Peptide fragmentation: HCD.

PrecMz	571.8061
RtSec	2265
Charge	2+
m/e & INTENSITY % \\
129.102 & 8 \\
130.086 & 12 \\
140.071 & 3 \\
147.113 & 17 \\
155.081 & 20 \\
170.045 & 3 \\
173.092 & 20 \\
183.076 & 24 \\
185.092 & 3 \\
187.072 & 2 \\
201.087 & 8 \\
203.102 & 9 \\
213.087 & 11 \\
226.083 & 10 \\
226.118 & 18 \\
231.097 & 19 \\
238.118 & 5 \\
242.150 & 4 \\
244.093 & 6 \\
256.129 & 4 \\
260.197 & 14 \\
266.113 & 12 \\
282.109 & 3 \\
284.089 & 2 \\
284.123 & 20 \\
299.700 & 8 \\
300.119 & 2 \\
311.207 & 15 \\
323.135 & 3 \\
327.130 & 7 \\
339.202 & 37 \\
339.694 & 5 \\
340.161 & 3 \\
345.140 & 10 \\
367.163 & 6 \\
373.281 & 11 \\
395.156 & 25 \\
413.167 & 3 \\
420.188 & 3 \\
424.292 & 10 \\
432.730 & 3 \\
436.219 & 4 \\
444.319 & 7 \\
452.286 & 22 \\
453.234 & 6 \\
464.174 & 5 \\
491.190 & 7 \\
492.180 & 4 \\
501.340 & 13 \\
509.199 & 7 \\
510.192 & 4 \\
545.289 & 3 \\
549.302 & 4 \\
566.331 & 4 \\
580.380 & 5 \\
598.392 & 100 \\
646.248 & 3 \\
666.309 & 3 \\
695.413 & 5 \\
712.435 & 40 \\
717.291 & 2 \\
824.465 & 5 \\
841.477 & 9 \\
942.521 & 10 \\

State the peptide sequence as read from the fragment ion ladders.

The precursor appears at m/z 571.8061 with charge 2+; its neutral mass is 1141.598 Da.

The y ions, taken from the C-terminus, build up from water plus a proton (19.018):
y1 147.113: +128.095 = K
y2 260.197: +113.084 = L/I
y3 373.281: +113.084 = L/I
y4 444.319: +71.038 = A
y5 501.340: +57.021 = G
y6 598.392: +97.052 = P
y7 712.435: +114.043 = N
y8 841.477: +129.042 = E
y9 942.521: +101.044 = T
Mass difference, last y ion to MH+: 200.08 = a gap (could be A + E, in either order)

Reading, N- to C-terminus: <200.08>TENPGALLK (unresolved stretches are given as masses). I and L are not distinguished.

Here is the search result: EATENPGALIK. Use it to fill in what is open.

EA accounts for the 200.08 gap (calc. 200.080).
Whole peptide: calculated 1141.598 Da, measured 1141.598.

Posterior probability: 99%
Explained peaks: y1-H2O at 129.102, y1-NH3 at 130.086, y1 at 147.113, internal PG at 155.081, a2 at 173.092, b2-H2O at 183.076, b2 at 201.087, internal TE-CO at 203.102, internal TE-H2O at 213.087, internal EN-H2O at 226.083, internal PGA at 226.118, internal TE at 231.097, internal GAL at 242.150, internal EN at 244.093, y2 at 260.197, b3-H2O at 284.123, y6^2 at 299.700, internal TEN-H2O at 327.130, internal PGAL at 339.202, internal NPGA at 340.161, internal TEN at 345.140, y3 at 373.281, b4-H2O at 413.167, y4 at 444.319, internal PGALI at 452.286, y5 at 501.340, y6 at 598.392, y7-NH3 at 695.413, y7 at 712.435, y8 at 841.477, y9 at 942.521